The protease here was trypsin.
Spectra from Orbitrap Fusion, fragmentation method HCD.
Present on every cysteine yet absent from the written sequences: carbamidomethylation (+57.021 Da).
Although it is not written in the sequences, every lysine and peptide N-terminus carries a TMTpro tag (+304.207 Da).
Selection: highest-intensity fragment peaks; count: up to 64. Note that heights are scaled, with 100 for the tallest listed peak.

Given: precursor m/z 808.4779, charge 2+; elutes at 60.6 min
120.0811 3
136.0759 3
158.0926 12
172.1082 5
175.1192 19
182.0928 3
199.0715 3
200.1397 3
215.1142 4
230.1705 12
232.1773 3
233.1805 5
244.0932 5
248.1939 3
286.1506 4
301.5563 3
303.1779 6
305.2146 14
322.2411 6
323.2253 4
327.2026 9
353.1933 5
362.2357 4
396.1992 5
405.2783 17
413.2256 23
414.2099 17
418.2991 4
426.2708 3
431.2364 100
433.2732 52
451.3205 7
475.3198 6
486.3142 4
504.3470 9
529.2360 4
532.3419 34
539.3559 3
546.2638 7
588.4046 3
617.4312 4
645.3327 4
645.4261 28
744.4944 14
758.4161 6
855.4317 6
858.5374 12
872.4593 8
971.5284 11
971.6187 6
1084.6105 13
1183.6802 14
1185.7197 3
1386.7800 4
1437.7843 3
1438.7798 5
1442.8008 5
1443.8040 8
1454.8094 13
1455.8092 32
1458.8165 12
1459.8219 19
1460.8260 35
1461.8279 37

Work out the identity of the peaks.
175.1192 y1 +R, 303.1779 y3 +AG, 431.2364 y4 +Q, 546.2638 y5 +D, 645.3327 y6 +V, 758.4161 y7 +L, 872.4593 y8 +N, 971.5284 y9 +V, 1084.6105 y10 +I, 1183.6802 y11 +V, 433.2732 b1 +Q, 532.3419 b2 +V, 645.4261 b3 +I, 744.4944 b4 +V, 858.5374 b5 +N, 971.6187 b6 +L, 1185.7197 b8 +VD, 158.0926 y1-NH3, 215.1142 y2-NH3, 286.1506 y3-NH3, 413.2256 y4-H2O, 414.2099 y4-NH3, 529.2360 y5-NH3, 855.4317 y8-NH3, 405.2783 a1, 504.3470 a2, 617.4312 a3, 244.0932 int. DQ, 327.2026 int. IVN, 426.2708 int. VIVN, 305.2146 tag ion

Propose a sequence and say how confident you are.
QVIVNLVDQAGR
Confidence: 99%

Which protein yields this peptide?
Inositol polyphosphate-5-phosphatase F (Inpp5f, A0A8I5ZLP4), residues 381 to 392; the same sequence is also encoded elsewhere (other genes: 1).

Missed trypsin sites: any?
Count: 0.

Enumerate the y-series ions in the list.
y1, y3, y4, y5, y6, y7, y8, y9, y10 and y11.